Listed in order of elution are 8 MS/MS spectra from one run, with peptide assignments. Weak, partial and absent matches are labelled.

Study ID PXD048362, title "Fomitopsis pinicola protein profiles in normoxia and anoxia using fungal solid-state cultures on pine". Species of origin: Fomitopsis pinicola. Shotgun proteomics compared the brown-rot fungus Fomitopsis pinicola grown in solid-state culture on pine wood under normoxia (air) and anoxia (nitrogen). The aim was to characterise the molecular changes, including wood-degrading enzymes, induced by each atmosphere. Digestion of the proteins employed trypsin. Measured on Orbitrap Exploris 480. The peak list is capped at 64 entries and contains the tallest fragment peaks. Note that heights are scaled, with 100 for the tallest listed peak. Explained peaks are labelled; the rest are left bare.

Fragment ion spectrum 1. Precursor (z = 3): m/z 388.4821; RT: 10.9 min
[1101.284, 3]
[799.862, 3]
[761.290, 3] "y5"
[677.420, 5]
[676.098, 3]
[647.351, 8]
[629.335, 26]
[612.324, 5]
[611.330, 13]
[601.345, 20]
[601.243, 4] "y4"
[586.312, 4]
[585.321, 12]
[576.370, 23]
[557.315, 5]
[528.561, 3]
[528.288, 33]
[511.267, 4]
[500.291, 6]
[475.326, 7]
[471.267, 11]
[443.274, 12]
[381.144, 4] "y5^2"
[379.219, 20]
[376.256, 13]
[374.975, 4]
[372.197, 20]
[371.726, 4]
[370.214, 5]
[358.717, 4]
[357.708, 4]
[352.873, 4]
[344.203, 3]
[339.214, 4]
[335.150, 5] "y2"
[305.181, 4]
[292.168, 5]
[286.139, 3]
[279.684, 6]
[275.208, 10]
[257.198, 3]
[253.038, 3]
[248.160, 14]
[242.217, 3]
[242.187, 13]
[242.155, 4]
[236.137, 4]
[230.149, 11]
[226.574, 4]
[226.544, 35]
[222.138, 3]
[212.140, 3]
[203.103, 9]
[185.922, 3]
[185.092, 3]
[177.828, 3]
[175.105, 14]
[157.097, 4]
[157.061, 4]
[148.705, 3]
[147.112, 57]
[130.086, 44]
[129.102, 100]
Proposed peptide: NSSNC(+57.02)EHC(+57.02)R - very weak
Measured neutral mass: 1162.424 Da

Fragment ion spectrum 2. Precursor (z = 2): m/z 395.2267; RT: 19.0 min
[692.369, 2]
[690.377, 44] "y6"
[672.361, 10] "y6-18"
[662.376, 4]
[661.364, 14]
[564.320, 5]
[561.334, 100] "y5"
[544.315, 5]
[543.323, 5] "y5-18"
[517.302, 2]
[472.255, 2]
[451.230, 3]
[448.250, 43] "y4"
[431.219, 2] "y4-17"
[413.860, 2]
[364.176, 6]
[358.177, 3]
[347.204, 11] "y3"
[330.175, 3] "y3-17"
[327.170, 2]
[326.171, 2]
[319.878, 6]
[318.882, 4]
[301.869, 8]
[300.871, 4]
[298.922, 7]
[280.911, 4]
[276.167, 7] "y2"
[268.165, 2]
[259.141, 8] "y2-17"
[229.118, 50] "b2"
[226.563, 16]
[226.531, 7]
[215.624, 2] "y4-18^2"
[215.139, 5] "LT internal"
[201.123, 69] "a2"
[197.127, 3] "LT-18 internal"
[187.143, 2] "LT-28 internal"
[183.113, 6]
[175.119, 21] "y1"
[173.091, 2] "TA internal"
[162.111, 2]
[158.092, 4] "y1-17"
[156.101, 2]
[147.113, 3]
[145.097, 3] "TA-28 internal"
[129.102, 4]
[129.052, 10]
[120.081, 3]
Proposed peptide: VELTATR - very strong
Formula: C33H60N10O12 | Explained intensity: 74% | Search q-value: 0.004 | Protein: Glycoside hydrolase family 92 protein (FOMPIDRAFT_62080, S8F5G2) | Location: 139-145 | Measured neutral mass: 788.439 Da | Stretches of unproven order: none

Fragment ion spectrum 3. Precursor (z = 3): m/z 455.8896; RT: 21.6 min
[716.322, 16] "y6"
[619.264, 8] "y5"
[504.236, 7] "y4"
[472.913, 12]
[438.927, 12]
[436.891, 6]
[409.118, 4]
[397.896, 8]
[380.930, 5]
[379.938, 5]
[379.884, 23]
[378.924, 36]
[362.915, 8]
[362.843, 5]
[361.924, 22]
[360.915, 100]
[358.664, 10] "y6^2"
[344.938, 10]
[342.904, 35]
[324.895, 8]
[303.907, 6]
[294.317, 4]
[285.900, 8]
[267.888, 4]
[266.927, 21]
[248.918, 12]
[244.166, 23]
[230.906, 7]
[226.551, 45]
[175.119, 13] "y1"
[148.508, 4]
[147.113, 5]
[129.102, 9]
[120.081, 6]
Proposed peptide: VHYHLPDEAER - moderate
Measured neutral mass: 1364.647 Da

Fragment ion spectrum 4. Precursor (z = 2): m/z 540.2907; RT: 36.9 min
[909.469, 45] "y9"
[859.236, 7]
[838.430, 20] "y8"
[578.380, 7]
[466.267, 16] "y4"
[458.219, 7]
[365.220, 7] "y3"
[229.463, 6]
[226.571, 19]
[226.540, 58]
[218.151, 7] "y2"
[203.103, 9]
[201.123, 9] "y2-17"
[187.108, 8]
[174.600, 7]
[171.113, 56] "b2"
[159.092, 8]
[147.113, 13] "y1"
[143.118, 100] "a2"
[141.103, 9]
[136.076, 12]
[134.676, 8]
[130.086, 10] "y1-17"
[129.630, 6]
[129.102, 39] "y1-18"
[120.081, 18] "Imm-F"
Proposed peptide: AVASGDITFAK - strong
Formula: C48H78N12O16 | Explained intensity: 67% | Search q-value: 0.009 | Protein: V-type proton ATPase catalytic subunit A (FOMPIDRAFT_148267, S8FXR3) | Location: 560-570 | Measured neutral mass: 1078.567 Da | Stretches of unproven order: A1-V2, S4-I7

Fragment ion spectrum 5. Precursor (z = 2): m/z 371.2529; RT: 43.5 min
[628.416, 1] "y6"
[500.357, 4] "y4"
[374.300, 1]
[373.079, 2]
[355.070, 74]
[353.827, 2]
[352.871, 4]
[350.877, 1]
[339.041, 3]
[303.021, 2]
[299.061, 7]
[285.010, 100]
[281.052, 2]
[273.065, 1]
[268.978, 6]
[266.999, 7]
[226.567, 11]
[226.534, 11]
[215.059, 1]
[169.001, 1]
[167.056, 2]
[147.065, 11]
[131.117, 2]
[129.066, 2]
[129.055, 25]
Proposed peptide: IAGVLLR - weak
Measured neutral mass: 740.491 Da

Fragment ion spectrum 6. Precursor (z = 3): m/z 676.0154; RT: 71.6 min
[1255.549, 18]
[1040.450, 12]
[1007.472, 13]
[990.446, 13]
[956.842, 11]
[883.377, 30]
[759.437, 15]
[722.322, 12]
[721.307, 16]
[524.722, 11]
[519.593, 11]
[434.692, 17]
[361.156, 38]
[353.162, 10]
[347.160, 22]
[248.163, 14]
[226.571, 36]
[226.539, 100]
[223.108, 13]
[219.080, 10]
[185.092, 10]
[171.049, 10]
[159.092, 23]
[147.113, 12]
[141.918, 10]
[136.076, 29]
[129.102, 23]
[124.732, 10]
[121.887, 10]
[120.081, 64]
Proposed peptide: none found
Measured neutral mass: 2025.024 Da

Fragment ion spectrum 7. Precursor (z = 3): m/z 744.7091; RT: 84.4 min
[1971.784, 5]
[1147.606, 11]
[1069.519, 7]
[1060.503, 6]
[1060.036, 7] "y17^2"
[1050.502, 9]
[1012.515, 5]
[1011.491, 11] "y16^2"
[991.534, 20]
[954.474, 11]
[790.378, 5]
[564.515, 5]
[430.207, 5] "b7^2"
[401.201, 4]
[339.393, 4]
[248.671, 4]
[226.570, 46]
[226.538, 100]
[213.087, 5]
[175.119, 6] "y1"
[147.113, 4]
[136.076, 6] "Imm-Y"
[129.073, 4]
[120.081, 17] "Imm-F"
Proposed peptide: LPDFDDRPQLPYVEC(+57.02)VLR - weak
Measured neutral mass: 2231.105 Da

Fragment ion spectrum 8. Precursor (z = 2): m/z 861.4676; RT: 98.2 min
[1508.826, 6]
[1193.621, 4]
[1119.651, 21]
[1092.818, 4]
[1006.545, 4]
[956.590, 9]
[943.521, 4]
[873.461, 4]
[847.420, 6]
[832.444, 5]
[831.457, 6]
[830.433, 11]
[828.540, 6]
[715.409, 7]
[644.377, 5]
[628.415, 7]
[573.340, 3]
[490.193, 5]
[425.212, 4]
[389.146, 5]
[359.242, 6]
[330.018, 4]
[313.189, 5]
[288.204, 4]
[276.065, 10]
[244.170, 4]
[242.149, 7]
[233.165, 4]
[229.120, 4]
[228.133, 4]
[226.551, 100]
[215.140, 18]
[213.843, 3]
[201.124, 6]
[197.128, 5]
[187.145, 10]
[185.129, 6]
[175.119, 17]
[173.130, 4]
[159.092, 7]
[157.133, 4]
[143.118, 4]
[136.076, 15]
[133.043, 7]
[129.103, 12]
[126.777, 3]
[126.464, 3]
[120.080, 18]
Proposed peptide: no peptide assigned
Measured neutral mass: 1720.921 Da